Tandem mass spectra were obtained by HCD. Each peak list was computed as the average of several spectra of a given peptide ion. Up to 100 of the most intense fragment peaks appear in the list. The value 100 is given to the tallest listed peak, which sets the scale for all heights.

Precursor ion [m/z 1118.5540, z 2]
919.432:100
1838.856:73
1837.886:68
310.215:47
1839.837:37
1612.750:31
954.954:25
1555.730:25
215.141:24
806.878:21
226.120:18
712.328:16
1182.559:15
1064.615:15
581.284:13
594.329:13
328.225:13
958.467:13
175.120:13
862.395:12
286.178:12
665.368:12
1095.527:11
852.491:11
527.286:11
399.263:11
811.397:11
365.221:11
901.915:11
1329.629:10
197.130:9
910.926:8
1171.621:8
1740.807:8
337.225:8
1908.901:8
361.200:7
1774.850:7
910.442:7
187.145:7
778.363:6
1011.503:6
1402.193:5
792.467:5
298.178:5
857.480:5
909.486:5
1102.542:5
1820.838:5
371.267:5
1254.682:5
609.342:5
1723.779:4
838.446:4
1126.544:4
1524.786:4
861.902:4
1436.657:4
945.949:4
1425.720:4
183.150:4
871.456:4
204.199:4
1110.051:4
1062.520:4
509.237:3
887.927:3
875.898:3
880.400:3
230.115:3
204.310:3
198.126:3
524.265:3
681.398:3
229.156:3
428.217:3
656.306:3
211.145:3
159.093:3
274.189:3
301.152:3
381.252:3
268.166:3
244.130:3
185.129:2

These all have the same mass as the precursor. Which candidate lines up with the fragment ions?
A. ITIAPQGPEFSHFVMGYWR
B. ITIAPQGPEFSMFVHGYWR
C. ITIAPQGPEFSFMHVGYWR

The answer is ITIAPQGPEFSHFVMGYWR, option A. Series b and y, matched ions: 25 for A, 21 for B and 21 for C.

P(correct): 0.99
Fragment assignments: imm(W) 159.093 | y1 175.120 | internal IA 185.129 | a2 187.145 | b2-18 197.130 | internal PQ-28 198.126 | b2 215.141 | internal PQ 226.120 | internal TIA-18 268.166 | internal TIA 286.178 | b3-18 310.215 | b3 328.225 | y2 361.200 | a4 371.267 | b4-18 381.252 | b4 399.263 | internal PQGPE 509.237 | y3 524.265 | y4 581.284 | y10-18(2+) 656.306 | b7 681.398 | y5 712.328 | y12(2+) 778.363 | y13(2+) 806.878 | y6 811.397 | y14-18(2+) 861.902 | y14-17(2+) 862.395 | y15-17(2+) 910.926 | y15(2+) 919.432 | y16-18(2+) 945.949 | y16(2+) 954.954 | y7 958.467 | y17(2+) 1011.503 | y8 1095.527 | prec-17(2+) 1110.051 | y9 1182.559 | y10 1329.629 | b13 1425.720 | b14 1524.786 | y12 1555.730 | y13 1612.750 | y14-17 1723.779 | y14 1740.807 | y15-17 1820.838 | y16 1908.901